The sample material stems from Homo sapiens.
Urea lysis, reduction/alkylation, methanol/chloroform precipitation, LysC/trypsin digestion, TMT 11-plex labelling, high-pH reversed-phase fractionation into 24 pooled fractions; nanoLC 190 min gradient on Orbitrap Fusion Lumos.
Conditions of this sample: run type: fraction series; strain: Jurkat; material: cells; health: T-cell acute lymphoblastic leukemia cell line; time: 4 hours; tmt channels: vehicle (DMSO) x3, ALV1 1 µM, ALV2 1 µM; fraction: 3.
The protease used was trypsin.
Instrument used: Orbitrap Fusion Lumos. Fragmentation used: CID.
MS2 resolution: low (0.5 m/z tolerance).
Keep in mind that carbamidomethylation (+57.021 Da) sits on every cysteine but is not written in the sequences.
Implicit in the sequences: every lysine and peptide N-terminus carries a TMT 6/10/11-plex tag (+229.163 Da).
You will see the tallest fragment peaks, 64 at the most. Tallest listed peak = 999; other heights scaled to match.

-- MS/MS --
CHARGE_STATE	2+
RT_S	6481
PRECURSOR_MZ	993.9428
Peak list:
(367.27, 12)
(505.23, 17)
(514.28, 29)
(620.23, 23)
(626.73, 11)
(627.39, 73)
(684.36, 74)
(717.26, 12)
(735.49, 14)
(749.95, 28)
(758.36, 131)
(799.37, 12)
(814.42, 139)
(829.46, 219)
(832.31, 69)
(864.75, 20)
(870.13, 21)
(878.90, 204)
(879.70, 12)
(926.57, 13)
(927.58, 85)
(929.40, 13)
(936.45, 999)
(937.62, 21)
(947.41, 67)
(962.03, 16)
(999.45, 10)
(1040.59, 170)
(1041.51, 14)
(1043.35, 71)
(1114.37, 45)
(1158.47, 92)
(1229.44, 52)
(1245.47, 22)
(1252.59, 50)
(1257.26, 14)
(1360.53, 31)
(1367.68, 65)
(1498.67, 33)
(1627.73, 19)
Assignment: HFIMAPNPDDMEEDP
Confidence in the match: very strong
PTMs: only the fixed ones
Elemental formula: C83[13C]4H128N19[15N]O29S2
Calculated monoisotopic mass: 1985.8702 Da
Bonds covered: 13 of 14
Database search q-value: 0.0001
Source protein: Serine/threonine-protein kinase D3 (PRKD3, O94806)
Residues: 876-890
Species: Homo sapiens
Residues the ladder does not order: P8-D9
Assigned peaks: 936.45 = b14++ | 829.46 = b5 | 878.90 = b13++ | 1040.59 = b7 | 814.42 = b12++ | 758.36 = b4 | 1158.47 = y10 | 927.58 = b14-H2O++ | 684.36 = b10++ | 627.39 = b3 | 1043.35 = y9-H2O | 832.31 = y7-H2O | 947.41 = y8 | 1367.68 = b10 | 1229.44 = y11 | 1252.59 = b9 | 1498.67 = b11 | 1360.53 = y12 | 514.28 = b2 | 749.95 = b11++ | 620.23 = y5 | 1627.73 = b12 | 1041.51 = b7 isotope | 926.57 = b6 | 367.27 = b1 | 717.26 = y6-H2O